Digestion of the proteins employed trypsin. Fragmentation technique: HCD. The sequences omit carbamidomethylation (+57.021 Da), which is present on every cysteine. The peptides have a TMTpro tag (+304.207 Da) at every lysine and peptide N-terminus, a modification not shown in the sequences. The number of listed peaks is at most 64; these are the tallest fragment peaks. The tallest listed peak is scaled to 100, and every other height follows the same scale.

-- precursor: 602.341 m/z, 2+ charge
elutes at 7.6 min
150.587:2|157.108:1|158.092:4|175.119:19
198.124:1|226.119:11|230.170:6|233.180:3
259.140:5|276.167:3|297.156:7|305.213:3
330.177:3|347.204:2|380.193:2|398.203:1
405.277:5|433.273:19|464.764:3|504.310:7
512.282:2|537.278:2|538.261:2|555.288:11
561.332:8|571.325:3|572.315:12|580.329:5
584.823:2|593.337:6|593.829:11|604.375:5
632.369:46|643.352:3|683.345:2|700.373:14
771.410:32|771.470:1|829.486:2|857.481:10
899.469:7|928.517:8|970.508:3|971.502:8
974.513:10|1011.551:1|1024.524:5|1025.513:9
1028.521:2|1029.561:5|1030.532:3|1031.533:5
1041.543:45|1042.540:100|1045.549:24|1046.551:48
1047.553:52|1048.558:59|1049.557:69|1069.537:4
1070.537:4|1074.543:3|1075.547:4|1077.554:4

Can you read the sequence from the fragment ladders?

The precursor is at m/z 602.341, its charge is 2+, and its neutral mass is 1202.667 Da.

Stepping through the y ions from the C-terminus, beginning from water plus a proton (19.018):
y1 175.119: +156.101 = R
y2 276.167: +101.048 = T
y3 347.204: +71.037 = A
y5 572.315: +225.111 = possibly P + Q
y6 643.352: +71.037 = A
y7 700.373: +57.021 = G
y8 771.410: +71.037 = A
From the final y ion to the whole peptide (MH+): 432.26 = Q with the terminal +304.21

b ladder from the N-terminus, baseline proton = 1.007:
b1 433.273: +432.266 = Q with the terminal +304.21
b2 504.310: +71.037 = A
b3 561.332: +57.022 = G
b4 632.369: +71.037 = A
b6 857.481: +225.112 = possibly P + Q
b7 928.517: +71.036 = A
b8 1029.561: +101.044 = T
Gap from the last b ion to MH+ - H2O: 156.10 = R

Together the steps give QAGA(225.112 Da)ATR, with each open stretch written as its mass.

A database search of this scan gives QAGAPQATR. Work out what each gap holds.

Gap 225.112 -> PQ (225.111)
Peptide mass: 1202.669 Da (calculated).

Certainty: 99%
What each peak is: 157.108 [y1-H2O] | 158.092 [y1-NH3] | 175.119 [y1] | 226.119 [internal GAP] | 259.140 [y2-NH3] | 276.167 [y2] | 297.156 [internal APQ] | 305.213 [intact tag] | 330.177 [y3-NH3] | 347.204 [y3] | 398.203 [internal PQAT] | 405.277 [a1] | 433.273 [b1] | 504.310 [b2] | 555.288 [y5-NH3] | 561.332 [b3] | 572.315 [y5] | 593.337 [precursor-H2O 2+] | 593.829 [precursor-NH3 2+] | 604.375 [a4] | 632.369 [b4] | 643.352 [y6] | 683.345 [y7-NH3] | 700.373 [y7] | 771.410 [y8] | 829.486 [a6] | 857.481 [b6] | 928.517 [b7] | 1011.551 [b8-H2O] | 1029.561 [b8]